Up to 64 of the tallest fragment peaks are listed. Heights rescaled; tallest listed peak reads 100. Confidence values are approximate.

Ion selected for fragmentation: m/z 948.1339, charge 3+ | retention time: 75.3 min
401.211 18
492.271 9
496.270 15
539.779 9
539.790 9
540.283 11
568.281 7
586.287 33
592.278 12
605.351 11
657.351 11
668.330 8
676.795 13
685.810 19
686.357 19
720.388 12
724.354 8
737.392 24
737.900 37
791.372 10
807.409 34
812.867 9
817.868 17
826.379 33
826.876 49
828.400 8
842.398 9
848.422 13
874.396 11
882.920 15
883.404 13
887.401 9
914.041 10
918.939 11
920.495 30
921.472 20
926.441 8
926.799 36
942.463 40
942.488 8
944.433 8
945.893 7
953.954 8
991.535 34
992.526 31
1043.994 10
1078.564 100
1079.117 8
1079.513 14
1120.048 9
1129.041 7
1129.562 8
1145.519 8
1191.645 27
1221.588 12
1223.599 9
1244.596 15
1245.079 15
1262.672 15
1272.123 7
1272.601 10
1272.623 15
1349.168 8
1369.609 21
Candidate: DALTNAVAHVDDM(+15.99)PNALSALSDLHAHK, probability 98%
Molecular formula: C120H192N36O42S
Calculated mass: 2841.3716 Da
Precursor mass error: +2.9 ppm
Backbone bonds with an ion: 17 of 26
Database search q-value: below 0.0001
Protein match: Hemoglobin subunit alpha (HBA1, P69905)
Position in protein: 65-91
Fragment ions:
- 401.211: b4
- 492.271: y4
- 496.270: y9²⁺
- 539.790: y10²⁺
- 568.281: b6-H2O
- 586.287: b6
- 605.351: y5
- 668.330: b7-NH3
- 676.795: b13-NH3²⁺
- 720.388: y6
- 737.392: y14²⁺
- 737.900: y14²⁺ 13C
- 807.409: y7
- 817.868: b16-NH3²⁺
- 826.379: b16²⁺
- 826.876: b16²⁺ 13C
- 848.422: y24³⁺
- 874.396: b17-NH3²⁺
- 882.920: b17²⁺
- 920.495: y8
- 926.441: b18²⁺
- 926.799: precursor-CH4SO³⁺
- 942.463: precursor-NH3³⁺
- 991.535: y9
- 992.526: b10
- 1043.994: y19²⁺
- 1078.564: y10
- 1079.513: y20²⁺
- 1120.048: y21-H2O²⁺
- 1129.041: y21²⁺
- 1191.645: y11
- 1221.588: y23²⁺
- 1244.596: b24²⁺
- 1262.672: y12
- 1272.123: y24²⁺
- 1272.623: y24²⁺ 13C
- 1369.609: b13

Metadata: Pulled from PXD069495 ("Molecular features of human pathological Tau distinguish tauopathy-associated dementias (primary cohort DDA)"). Sample: Homo sapiens. The sample: material: cerebral cortex; clinical group: chronic traumatic encephalopathy; extract: sarkosyl-insoluble fraction. The protein sample was treated with trypsin for digestion. Instrument: timsTOF Pro.